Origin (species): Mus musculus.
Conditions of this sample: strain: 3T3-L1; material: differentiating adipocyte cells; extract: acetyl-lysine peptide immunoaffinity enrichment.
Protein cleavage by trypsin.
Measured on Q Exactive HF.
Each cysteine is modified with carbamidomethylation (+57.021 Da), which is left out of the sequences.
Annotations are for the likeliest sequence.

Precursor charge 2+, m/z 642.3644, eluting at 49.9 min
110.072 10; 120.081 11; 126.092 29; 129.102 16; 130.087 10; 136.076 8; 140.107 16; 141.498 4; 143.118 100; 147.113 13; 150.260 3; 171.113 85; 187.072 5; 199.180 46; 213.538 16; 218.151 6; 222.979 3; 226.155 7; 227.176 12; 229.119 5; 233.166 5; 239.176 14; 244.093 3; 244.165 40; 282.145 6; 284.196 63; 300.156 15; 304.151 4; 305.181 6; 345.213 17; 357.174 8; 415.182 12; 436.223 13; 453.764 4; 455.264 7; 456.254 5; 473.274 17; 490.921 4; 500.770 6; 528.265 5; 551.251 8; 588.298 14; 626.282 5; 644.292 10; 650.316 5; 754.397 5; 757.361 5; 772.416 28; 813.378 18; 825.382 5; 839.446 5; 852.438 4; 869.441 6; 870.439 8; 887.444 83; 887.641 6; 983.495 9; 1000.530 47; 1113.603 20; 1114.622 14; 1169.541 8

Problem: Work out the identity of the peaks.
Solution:
147.113,y(1) +K
244.165,y(2) +P
345.213,y(3) +T
473.274,y(4) +Q
588.298,y(5) +D
772.416,y(6) +K(prop)
887.444,y(7) +D
1000.530,y(8) +I
500.770,y(8)++
1113.603,y(9) +L
171.113,b(2) +AV
284.196,b(3) +L
129.102,y(1)-H2O
130.087,y(1)-NH3
226.155,y(2)-H2O
455.264,y(4)-H2O
869.441,y(7)-H2O
983.495,y(8)-NH3
143.118,a(2)
199.180,internal LI-CO
227.176,internal LI
229.119,internal ID
244.093,internal DQ
300.156,internal DK(prop)
415.182,internal DK(prop)D
528.265,internal IDK(prop)D

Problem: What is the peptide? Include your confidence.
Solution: AVLIDK(prop)DQTPK 90%

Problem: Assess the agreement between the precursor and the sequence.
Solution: Against the calculated m/z of 642.3639, the error is +0.8 ppm.